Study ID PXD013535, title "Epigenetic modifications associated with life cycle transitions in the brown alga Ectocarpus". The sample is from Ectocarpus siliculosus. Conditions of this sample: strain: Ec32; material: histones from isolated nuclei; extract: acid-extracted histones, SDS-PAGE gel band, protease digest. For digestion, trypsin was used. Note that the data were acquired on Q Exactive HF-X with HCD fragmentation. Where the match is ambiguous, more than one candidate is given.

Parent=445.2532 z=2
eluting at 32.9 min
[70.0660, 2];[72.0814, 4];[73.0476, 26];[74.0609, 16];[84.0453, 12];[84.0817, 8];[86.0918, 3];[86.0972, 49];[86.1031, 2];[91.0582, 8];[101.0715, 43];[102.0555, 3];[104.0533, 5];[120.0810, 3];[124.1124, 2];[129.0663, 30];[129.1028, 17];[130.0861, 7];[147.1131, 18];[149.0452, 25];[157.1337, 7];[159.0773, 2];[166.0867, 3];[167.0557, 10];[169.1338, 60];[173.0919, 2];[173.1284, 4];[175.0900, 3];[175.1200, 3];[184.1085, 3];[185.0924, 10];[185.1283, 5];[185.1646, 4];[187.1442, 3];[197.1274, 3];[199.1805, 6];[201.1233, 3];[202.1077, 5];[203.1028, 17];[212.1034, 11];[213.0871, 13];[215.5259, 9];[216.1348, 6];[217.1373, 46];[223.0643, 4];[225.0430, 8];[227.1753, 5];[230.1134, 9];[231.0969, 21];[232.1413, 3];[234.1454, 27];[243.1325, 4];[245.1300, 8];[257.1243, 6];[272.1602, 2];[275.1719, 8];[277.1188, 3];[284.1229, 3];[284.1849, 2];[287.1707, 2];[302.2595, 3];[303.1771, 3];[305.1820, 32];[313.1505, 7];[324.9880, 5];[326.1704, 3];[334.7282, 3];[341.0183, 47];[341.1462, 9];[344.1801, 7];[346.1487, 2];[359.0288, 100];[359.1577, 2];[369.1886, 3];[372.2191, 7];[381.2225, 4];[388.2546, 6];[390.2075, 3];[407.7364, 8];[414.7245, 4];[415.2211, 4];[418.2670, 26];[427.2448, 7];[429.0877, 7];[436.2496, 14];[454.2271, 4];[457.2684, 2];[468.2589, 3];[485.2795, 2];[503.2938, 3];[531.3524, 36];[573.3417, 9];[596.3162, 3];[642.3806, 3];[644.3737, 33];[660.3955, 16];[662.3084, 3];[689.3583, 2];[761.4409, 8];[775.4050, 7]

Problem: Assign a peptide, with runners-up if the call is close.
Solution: GATEILASK - very strong

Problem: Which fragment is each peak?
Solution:
* 86.0972 = imm(L/I)
* 101.0715 = a_2
* 531.3524 = y_5
* 305.1820 = y_3
* 129.0663 = b_2
* 234.1454 = y_2
* 418.2670 = y_4
* 147.1131 = y_1
* 129.1028 = y_1-18
* 660.3955 = y_6
* 74.0609 = imm(T)
* 436.2496 = p-18^2
* 84.0453 = imm(E-18)
* 212.1034 = b_3-18
* 230.1134 = b_3
* 341.1462 = b_4-18
* 407.7364 = y_8-18^2
* 84.0817 = imm(K-17)
* 761.4409 = y_7
* 344.1801 = int TEI
* 130.0861 = y_1-17
* 372.2191 = y_7-18^2
* 216.1348 = y_2-18
* 381.2225 = y_7^2
* 454.2271 = b_5-18
* 415.2211 = int ATEI
* 642.3806 = y_6-18
* 102.0555 = imm(E)
* 326.1704 = int TEI-18
* 201.1233 = y_4-17^2
* 457.2684 = int TEIL
* 359.1577 = b_4
* 287.1707 = y_3-18
* 272.1602 = int LAS

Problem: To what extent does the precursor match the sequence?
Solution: Compared with the calculated m/z (445.2531), the error amounts to +0.2 ppm.

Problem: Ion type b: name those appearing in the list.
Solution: b2, b3 and b4.

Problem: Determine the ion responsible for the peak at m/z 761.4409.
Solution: m/z 761.4409 = y_7; the last 7 residues (TEILASK), charge 1+.

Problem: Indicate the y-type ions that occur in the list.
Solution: y1, y2, y3, y4, y5, y6 and y7.